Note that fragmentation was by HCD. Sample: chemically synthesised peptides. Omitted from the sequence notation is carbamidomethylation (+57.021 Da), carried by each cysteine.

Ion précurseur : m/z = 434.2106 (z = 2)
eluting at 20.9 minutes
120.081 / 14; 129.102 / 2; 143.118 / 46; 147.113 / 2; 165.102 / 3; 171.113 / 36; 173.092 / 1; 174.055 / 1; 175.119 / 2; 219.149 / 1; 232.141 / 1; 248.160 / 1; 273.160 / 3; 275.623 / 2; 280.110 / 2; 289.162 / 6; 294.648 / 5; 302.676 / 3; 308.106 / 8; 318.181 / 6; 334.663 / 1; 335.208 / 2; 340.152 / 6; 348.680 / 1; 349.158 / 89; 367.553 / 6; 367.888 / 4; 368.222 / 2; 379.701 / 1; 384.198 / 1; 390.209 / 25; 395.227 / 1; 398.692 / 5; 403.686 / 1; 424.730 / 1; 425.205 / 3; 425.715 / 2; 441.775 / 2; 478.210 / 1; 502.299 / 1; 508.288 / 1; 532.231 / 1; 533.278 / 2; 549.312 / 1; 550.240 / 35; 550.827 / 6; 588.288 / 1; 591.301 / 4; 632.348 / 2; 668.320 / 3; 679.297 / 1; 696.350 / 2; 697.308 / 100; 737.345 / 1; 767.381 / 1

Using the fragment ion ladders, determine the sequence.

Precursor at m/z 434.2106 and 2+, hence neutral mass 866.407 Da.

y ladder, starting at 19.018 for water plus a proton, read from the C-terminus:
y1 175.119: +156.101 = R
y2 232.141: +57.022 = G
y3 289.162: +57.021 = G
y4 390.209: +101.047 = T
y5 550.240: +160.031 = C(+57.02)
y6 697.308: +147.068 = F
Spacing between the final y ion and MH+: 170.11 = tentatively A + V, or G + L/I, order unknown

b ions in order from the N-terminus, measured from a proton (1.007):
b2 171.113: +170.106 = tentatively A + V, or G + L/I, order unknown
b3 318.181: +147.068 = F
b4 478.210: +160.029 = C(+57.02)

Together the steps give <gap 170.106>FCTGGR, with each open stretch written as its mass.

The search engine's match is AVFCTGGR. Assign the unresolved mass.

170.106 Da is AV, whose residues add up to 170.106.
Whole peptide: calculated 866.407 Da, measured 866.407.

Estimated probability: 0.99
Fragment ions: 175.119 is y1; 232.141 is y2; 289.162 is y3; 390.209 is y4; 550.240 is y5; 275.623 is y5^2+; 697.308 is y6; 349.158 is y6^2+; 398.692 is y7^2+; 171.113 is b2; 318.181 is b3; 478.210 is b4; 532.231 is y5-H2O; 679.297 is y6-H2O; 340.152 is y6-H2O^2+; 143.118 is a2; 425.205 is precursor-H2O^2+; 280.110 is internal FC-CO; 308.106 is internal FC; 120.081 is F immonium